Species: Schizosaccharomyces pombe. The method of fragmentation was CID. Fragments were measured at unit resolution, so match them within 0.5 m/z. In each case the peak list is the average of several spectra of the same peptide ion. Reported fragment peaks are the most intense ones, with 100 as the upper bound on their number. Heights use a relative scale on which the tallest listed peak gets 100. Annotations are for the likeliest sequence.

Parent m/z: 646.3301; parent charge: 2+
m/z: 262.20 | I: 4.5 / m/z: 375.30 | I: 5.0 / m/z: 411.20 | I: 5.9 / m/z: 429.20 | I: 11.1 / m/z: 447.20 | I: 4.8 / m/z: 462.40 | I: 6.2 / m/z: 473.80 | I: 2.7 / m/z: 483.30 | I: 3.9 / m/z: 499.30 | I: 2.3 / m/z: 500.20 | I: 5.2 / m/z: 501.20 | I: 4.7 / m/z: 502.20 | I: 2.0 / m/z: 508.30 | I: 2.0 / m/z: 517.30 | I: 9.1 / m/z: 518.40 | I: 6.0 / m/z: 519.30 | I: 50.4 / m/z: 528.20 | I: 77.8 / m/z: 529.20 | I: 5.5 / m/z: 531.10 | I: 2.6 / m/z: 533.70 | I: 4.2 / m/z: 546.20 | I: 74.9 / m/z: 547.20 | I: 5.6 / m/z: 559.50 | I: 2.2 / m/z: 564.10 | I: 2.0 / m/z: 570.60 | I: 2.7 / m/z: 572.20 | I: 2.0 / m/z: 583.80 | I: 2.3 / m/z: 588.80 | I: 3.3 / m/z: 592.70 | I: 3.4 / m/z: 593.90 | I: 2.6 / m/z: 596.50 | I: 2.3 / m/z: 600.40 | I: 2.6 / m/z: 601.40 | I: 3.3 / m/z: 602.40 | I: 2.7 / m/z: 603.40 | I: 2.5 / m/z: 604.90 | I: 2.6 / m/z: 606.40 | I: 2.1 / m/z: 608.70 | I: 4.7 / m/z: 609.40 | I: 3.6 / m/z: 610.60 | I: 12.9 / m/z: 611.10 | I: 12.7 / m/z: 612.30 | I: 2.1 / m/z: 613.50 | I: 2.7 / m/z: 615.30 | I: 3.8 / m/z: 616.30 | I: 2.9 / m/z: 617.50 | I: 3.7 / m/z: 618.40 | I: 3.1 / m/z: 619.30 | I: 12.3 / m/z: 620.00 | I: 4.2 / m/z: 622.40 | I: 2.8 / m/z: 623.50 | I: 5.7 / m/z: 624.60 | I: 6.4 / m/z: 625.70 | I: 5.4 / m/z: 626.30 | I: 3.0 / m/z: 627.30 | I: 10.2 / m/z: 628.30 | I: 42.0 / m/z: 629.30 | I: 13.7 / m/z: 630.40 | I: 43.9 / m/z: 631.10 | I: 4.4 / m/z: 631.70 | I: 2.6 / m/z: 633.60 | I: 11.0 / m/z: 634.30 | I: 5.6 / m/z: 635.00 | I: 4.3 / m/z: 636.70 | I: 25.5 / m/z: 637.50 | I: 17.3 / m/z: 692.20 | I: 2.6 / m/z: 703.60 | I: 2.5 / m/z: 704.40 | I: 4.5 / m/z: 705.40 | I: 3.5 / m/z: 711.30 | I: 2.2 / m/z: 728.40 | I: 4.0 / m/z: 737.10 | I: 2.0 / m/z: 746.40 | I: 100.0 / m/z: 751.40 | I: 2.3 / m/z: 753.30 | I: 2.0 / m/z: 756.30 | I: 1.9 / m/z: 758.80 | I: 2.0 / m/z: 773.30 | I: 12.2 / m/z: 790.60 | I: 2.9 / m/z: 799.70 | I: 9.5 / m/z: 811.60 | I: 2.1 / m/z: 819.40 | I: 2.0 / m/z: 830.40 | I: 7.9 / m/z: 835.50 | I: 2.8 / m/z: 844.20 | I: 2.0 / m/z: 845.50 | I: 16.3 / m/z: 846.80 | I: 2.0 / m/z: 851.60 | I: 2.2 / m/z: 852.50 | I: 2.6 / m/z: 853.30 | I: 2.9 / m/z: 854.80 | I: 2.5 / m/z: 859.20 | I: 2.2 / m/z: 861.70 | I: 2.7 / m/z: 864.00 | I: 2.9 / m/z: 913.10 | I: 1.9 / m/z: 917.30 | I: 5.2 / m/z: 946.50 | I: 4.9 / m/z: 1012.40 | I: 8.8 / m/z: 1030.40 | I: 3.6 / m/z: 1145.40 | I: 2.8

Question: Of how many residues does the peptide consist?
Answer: 12 residues long.

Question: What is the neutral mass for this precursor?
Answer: 1290.646 Da, from (m/z − 1.00728) × 2.

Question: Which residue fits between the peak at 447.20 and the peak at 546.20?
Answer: Subtraction gives 99.00, which matches the residue mass of valine (V) (99.07).

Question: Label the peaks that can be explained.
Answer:
y2+: 262.20
y3+: 375.30
b4-H2O+: 429.20
b4+: 447.20
y4+: 462.40
y10++: 517.30
y5+: 519.30
b5-H2O+: 528.20
b5+: 546.20
b5+ iso1: 547.20
b6-H2O+: 627.30
b6-NH3+: 628.30
y7-H2O+: 728.40
y7+: 746.40
b7-NH3+: 756.30
b7+: 773.30
b8+: 830.40
y8+: 845.50
y9+: 946.50
b10-H2O+: 1012.40

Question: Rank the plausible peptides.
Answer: Q(-17.03)FSTVVQGSIDK [near certain]

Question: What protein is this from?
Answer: Probable acetyl-coenzyme A synthetase (SPCC191.02c, P78773), residues 63 to 74.

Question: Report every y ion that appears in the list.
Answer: y2, y3, y4, y5, y7, y8, y9 and y10.